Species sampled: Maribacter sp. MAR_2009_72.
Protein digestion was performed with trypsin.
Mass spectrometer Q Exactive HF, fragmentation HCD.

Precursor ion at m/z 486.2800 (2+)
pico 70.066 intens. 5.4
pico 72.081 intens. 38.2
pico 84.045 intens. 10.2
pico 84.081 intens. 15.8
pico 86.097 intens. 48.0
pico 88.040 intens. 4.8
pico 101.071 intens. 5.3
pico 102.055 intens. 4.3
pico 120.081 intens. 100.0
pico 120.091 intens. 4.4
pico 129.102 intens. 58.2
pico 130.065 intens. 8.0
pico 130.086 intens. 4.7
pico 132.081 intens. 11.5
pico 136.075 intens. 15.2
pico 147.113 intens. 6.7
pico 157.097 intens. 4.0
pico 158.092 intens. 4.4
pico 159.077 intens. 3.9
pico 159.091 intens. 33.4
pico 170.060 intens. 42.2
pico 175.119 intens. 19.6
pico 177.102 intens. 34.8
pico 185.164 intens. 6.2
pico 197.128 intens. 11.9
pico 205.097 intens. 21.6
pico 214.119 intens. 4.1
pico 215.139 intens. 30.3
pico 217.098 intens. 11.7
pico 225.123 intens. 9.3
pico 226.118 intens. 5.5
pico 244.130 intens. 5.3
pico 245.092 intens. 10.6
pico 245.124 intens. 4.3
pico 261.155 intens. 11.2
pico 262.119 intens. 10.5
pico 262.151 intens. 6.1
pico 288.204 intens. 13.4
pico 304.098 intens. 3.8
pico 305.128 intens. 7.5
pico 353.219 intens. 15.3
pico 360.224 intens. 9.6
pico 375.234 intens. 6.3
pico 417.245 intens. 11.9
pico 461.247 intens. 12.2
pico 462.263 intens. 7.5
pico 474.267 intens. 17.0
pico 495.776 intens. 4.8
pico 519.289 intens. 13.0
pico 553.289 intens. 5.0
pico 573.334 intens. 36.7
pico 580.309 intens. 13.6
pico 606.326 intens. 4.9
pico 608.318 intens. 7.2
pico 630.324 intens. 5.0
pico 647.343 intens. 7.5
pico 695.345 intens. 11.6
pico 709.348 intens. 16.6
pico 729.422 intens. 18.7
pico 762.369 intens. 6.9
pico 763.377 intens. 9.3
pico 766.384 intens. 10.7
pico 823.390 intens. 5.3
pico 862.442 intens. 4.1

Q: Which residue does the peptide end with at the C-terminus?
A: Lysine, K.

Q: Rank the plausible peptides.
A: ELGVVNVGGK
Est. probability: 0.99

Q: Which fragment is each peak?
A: {"72.081": "immonium V", "84.045": "immonium E-H2O", "84.081": "immonium K-NH3", "86.097": "immonium L/I", "102.055": "a1", "129.102": "y1-H2O", "130.086": "y1-NH3", "147.113": "y1", "214.119": "int. VGG", "215.139": "a2", "225.123": "b2-H2O", "244.130": "y3-NH3", "261.155": "y3", "360.224": "y4", "474.267": "y5", "573.334": "y6", "729.422": "y8"}
Apparently also in the isolation window: WYDKVDQGSLSR, 3+, precursor 485.24. Ions: y1 175.119, y2 262.151, y3 375.234, y4 462.263, y5 519.289, y6 647.343, y7 762.369